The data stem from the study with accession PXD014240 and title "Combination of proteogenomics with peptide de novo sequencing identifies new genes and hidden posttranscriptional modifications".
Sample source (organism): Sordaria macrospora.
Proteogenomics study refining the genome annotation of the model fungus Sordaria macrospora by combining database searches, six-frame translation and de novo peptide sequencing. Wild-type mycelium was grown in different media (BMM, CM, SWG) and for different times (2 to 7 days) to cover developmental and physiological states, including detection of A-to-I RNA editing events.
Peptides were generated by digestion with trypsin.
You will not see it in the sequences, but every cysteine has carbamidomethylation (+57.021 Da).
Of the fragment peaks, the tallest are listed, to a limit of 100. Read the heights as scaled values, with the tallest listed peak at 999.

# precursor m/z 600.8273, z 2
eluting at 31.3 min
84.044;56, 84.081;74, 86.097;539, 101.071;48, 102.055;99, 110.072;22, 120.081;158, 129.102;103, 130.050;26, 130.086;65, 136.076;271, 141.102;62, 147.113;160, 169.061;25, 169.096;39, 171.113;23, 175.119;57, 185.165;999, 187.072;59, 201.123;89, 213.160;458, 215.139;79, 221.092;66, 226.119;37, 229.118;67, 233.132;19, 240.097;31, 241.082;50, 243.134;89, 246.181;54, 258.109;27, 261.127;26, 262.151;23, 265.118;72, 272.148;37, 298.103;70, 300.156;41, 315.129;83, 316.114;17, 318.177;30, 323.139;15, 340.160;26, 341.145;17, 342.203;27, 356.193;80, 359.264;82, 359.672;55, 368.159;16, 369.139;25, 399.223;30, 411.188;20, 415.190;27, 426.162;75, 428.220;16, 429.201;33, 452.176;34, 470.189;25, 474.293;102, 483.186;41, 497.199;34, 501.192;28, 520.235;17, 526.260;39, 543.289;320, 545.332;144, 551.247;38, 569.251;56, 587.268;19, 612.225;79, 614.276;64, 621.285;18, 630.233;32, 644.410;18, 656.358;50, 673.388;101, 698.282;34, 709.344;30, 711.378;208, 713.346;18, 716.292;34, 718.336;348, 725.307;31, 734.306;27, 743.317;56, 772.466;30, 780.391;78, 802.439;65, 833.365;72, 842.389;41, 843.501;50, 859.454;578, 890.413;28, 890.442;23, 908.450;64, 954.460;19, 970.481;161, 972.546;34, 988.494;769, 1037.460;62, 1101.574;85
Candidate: VLEGEQADLVK (firm)
Modifications: none
Calculated monoisotopic mass: 1199.6398 Da
Precursor mass error: +0.2 ppm
Share of listed intensity explained: 62%
Cleavages seen: 10 of 10
Protein match: F-actin-capping protein subunit alpha (SMACR_06334, A0A8S8ZZZ7)
Organism: Sordaria macrospora
Neutral mass: 1199.640 Da
Peaks accounted for:
mz,ion
84.044,Imm-E-H2O
84.081,Imm-K-NH3
86.097,Imm-L/I
101.071,Imm-Q
102.055,Imm-E
129.102,y1-H2O
130.086,y1-NH3
147.113,y1
169.061,internal EG-H2O
185.165,a2
187.072,internal EG
201.123,internal DL-CO
213.160,b2
215.139,internal LE-CO
229.118,internal DL
240.097,internal EQ-H2O
243.134,internal LE
246.181,y2
258.109,internal EQ
298.103,internal EGE-H2O
300.156,internal LEG
315.129,internal GEQ
316.114,internal EGE
342.203,b3
359.264,y3
399.223,b4
429.201,internal LEGE
474.293,y4
545.332,y5
656.358,y6-NH3
673.388,y6
802.439,y7
842.389,b8
859.454,y8
970.481,y9-H2O
988.494,y9
1101.574,y10